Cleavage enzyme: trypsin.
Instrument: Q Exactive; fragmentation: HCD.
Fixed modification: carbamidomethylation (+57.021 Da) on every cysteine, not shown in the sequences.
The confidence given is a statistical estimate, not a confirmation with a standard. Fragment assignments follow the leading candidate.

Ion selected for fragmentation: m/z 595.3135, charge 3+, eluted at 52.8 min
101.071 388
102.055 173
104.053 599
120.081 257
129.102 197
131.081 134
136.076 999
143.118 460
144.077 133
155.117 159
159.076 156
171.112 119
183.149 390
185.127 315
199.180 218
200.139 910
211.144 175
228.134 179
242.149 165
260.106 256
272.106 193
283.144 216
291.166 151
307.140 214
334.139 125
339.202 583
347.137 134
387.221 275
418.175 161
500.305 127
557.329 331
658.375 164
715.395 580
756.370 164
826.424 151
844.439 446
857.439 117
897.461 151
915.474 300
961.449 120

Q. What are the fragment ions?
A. {"185.127": "y1", "387.221": "y3", "500.305": "y4", "557.329": "y5", "658.375": "y6", "715.395": "y7", "844.439": "y8", "915.474": "y9", "159.076": "b2", "418.175": "b4", "756.370": "b7", "826.424": "y8-H2O", "897.461": "y9-H2O", "272.106": "b3-H2O", "131.081": "a2", "339.202": "int(QPI)", "347.137": "int(SMQ)", "101.071": "imm Q", "102.055": "imm E", "104.053": "imm M"}

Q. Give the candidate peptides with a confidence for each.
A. {"ASMQPIQIAEGTGITTR(+10)": "99%"}

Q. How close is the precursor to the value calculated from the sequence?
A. The theoretical value, m/z 595.3131, yields a relative error of +0.7 ppm.